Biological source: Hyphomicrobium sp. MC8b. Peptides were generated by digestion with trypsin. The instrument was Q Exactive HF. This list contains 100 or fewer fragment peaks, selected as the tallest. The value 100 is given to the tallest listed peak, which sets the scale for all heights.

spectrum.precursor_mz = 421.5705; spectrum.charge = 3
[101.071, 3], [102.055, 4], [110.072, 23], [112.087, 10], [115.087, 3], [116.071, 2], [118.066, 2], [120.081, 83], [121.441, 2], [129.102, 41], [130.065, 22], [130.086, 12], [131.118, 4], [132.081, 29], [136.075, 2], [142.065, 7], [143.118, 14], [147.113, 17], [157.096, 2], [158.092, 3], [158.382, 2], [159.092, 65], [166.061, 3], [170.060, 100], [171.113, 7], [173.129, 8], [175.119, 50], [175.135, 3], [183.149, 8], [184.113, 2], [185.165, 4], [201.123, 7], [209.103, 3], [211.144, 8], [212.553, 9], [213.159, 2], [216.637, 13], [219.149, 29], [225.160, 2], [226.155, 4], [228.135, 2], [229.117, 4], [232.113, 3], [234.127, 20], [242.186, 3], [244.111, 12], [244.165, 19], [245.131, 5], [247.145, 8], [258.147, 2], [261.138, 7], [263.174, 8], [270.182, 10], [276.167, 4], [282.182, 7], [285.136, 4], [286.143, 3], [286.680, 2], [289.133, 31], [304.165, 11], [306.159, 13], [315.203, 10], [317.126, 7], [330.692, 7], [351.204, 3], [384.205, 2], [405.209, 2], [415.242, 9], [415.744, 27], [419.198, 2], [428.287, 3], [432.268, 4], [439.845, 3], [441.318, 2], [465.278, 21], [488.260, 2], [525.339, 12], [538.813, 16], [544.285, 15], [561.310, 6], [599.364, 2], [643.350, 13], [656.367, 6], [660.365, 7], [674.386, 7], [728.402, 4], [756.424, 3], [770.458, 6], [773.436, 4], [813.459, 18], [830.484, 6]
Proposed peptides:
  WFVGLVETRR: confident, 99%
Monoisotopic mass: 1261.6931 Da
Mass error: -2.7 ppm
Bond coverage: 7 of 9
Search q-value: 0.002
Measured neutral mass: 1261.690 Da
Residues whose order the peaks leave open: G4-L5, T8-R9
Fragment matches:
* 102.055 = immonium E
* 112.087 = immonium R-NH3
* 120.081 = immonium F
* 158.092 = y1-NH3
* 159.092 = immonium W
* 175.119 = y1
* 216.637 = y3++
* 270.182 = internal VGL
* 304.165 = internal FVG
* 306.159 = a2
* 330.692 = y5++
* 415.242 = y3-NH3
* 415.744 = y7++
* 432.268 = y3
* 465.278 = y8++
* 538.813 = y9++
* 544.285 = y4-NH3
* 561.310 = y4
* 643.350 = y5-NH3
* 813.459 = y7-NH3
* 830.484 = y7